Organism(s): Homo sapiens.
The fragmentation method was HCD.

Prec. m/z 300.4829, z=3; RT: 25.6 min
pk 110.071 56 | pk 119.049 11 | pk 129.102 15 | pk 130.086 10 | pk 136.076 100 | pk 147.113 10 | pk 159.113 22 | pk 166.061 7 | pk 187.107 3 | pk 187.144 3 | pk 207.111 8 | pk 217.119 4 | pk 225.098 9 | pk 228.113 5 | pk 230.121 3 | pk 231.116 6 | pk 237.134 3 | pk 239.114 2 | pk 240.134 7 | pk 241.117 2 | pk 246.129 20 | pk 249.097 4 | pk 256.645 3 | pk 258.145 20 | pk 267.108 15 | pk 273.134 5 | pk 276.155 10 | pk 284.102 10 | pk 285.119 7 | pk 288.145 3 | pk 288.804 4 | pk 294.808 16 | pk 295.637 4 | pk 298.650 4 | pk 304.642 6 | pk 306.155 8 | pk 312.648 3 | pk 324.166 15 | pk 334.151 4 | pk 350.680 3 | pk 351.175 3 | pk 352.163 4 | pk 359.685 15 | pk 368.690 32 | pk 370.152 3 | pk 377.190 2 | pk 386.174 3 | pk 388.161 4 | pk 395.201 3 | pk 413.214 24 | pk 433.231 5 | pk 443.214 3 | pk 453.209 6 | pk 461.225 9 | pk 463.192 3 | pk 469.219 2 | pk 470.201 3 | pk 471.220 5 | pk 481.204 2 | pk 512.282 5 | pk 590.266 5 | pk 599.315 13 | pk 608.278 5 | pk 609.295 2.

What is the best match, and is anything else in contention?
YHSVHQ[Deamidated]K [99%]

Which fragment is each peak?
mz,ion
110.07,imm H
129.10,y1-18
130.09,y1-17
136.08,imm Y
147.11,y1
159.11,internal-SV-28
187.11,internal-SV
207.11,y3(2+)
225.10,internal-HS
237.13,internal-VH
239.11,internal-HQ[Deamidated]-28
246.13,y6(3+)
256.65,y4(2+)
258.15,y2-18
267.11,internal-HQ[Deamidated]
273.13,a2
276.16,y2
294.81,p-17(3+)
306.16,internal-HSV-18
312.65,b5(2+)
324.17,internal-HSV
359.69,y6-18(2+)
368.69,y6(2+)
370.15,b3-18
388.16,b3
395.20,y3-18
413.21,y3
453.21,internal-SVHQ[Deamidated]
461.23,internal-HSVH
469.22,b4-18
512.28,y4
599.32,y5